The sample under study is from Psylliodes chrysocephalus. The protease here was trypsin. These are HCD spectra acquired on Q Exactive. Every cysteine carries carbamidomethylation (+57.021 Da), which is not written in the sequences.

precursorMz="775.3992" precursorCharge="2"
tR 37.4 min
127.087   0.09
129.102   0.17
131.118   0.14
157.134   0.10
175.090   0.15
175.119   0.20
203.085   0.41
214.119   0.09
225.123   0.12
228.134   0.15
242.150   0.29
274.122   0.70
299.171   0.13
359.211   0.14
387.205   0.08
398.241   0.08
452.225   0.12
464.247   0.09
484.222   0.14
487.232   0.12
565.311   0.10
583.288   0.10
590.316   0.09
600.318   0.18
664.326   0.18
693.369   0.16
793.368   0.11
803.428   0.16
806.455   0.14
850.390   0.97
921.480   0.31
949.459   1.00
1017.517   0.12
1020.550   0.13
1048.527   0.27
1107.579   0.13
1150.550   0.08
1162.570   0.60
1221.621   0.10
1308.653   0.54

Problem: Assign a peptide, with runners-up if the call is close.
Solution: IQSNSVDIQINYR (prob. 0.99)

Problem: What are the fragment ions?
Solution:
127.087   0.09 unknown
129.102   0.17 unknown
131.118   0.14 unknown
157.134   0.10 unknown
175.090   0.15 unknown
175.119   0.20 y1
203.085   0.41 unknown
214.119   0.09 unknown
225.123   0.12 b2-17
228.134   0.15 unknown
242.150   0.29 b2
274.122   0.70 unknown
299.171   0.13 unknown
359.211   0.14 unknown
387.205   0.08 unknown
398.241   0.08 unknown
452.225   0.12 y3
464.247   0.09 unknown
484.222   0.14 unknown
487.232   0.12 unknown
565.311   0.10 y4
583.288   0.10 unknown
590.316   0.09 unknown
600.318   0.18 unknown
664.326   0.18 unknown
693.369   0.16 y5
793.368   0.11 unknown
803.428   0.16 unknown
806.455   0.14 y6
850.390   0.97 unknown
921.480   0.31 y7
949.459   1.00 unknown
1017.517   0.12 unknown
1020.550   0.13 y8
1048.527   0.27 unknown
1107.579   0.13 y9
1150.550   0.08 unknown
1162.570   0.60 unknown
1221.621   0.10 y10
1308.653   0.54 y11

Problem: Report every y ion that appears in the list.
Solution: y1, y3, y4, y5, y6, y7, y8, y9, y10 and y11.

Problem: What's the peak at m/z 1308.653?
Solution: The signal at m/z 1308.653 is annotated y11: the last 11 residues (SNSVDIQINYR), charge 1+.

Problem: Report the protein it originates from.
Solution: Methylosome subunit pICln (PSYICH_LOCUS1337, A0A9P0CI06), residues 189 to 201.

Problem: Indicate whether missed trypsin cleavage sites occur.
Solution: No.